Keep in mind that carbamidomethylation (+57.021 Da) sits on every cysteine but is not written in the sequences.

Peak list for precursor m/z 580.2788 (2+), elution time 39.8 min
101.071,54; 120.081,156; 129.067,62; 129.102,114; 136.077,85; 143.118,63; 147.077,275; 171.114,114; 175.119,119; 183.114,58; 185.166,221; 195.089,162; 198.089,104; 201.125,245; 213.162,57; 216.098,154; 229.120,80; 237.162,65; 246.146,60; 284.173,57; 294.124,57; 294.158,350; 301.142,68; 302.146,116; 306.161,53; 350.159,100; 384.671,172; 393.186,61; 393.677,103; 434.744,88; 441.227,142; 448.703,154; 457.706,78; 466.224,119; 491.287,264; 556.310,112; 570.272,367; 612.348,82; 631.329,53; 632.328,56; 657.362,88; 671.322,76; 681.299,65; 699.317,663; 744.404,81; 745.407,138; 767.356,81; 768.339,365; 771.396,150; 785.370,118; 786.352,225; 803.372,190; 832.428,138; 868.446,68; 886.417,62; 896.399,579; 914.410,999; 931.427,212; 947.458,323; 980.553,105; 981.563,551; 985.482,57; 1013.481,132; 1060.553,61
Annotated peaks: 914.410 is b_8 | 699.317 is b_6 | 896.399 is b_8-H2O | 570.272 is b_5 | 768.339 is b_7-H2O | 294.158 is b_3 | 947.458 is y_9-H2O | 147.077 is y_2 | 786.352 is b_7 | 384.671 is b_7-H2O++ | 195.089 is b_2 | 120.081 is Imm-F | 216.098 is internal SQ | 448.703 is b_8-H2O++ | 441.227 is b_4 | 1013.481 is b_9 | 171.114 is internal VA | 198.089 is internal SQ-H2O | 393.677 is b_7++ | 350.159 is b_6++ | 457.706 is b_8++ | 671.322 is a_6 | 681.299 is b_6-H2O | 143.118 is internal VA-CO | 886.417 is a_8 | 129.067 is y_2-H2O | 246.146 is y_3 | 985.482 is a_9 | 101.071 is Imm-Q
Best match: GHVFEESQVAG
Match probability: 99%
Competing matches: none
Modifications: none
Calculated monoisotopic mass: 1158.5306 Da
Precursor mass error: +10.8 ppm
Matched intensity: 60%
Bond coverage: 8 of 10
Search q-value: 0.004
Organism: Homo sapiens
Neutral mass: 1158.543 Da
Specificity: one end was not made by the enzyme
Order taken from the database: G1-H2, A10-G11

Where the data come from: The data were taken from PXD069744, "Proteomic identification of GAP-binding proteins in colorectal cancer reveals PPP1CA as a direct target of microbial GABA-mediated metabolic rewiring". The sample originates from Homo sapiens. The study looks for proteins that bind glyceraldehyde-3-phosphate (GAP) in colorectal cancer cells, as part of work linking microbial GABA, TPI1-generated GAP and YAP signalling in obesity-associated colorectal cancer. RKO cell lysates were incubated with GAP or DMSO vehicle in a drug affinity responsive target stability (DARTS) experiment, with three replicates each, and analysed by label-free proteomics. The sample: strain: RKO; material: cell lysate; health: colorectal cancer; treatment: vehicle (DMSO). The digesting enzyme was trypsin. Setup: Orbitrap Fusion Lumos, HCD.